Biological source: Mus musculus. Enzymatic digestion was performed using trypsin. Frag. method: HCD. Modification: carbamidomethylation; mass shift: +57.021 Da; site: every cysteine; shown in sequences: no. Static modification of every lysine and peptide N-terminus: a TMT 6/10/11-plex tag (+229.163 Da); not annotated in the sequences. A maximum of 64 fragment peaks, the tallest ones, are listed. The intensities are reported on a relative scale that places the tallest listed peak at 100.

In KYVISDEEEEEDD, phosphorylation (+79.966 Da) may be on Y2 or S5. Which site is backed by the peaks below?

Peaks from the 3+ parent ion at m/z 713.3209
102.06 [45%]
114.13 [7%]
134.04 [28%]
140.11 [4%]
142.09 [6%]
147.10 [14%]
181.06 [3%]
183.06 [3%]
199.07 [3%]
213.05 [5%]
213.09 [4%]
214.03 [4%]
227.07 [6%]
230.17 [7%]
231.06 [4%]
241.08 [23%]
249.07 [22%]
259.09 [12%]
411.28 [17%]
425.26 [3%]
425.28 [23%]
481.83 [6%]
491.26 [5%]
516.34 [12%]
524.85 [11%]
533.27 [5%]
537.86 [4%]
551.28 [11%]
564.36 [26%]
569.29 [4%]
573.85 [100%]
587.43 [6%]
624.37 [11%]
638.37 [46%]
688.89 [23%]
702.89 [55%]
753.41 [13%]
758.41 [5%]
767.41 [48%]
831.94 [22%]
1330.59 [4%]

The ion evidence from b3(2+) at 425.28 and b4(2+) at 481.83 matches a modified S5 and not a modification on Y2. The peptide is KYVIS[+79.9663]DEEEEEDD, with the modification on S5.

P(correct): 0.99
Annotation: 102.06 is imm E, 134.04 is y1, 230.17 is tag ion, 231.06 is y2-H2O, 241.08 is internal-EE-H2O, 249.07 is y2, 259.09 is internal-EE, 425.28 is b3(2+), 481.83 is b4(2+), 516.34 is b5-H3PO4(2+), 573.85 is b6-H3PO4(2+), 587.43 is b1, 638.37 is b7-H3PO4(2+), 702.89 is b8-H3PO4(2+), 767.41 is b9-H3PO4(2+), 831.94 is b10-H3PO4(2+)